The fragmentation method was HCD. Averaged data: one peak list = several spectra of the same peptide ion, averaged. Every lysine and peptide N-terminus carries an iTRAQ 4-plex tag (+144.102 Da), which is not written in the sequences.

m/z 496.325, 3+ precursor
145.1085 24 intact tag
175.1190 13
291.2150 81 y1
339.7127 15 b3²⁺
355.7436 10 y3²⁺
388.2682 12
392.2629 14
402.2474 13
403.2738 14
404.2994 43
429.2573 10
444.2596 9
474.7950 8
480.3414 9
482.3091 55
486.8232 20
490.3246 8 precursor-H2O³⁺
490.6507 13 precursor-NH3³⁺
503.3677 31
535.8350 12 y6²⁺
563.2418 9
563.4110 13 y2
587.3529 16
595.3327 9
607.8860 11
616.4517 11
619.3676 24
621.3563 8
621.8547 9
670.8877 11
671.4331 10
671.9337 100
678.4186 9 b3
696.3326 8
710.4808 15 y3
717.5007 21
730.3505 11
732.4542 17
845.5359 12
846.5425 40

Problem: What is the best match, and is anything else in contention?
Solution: KFNVFKK (prob. 0.99)

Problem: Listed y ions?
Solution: y1, y2, y3 and y6.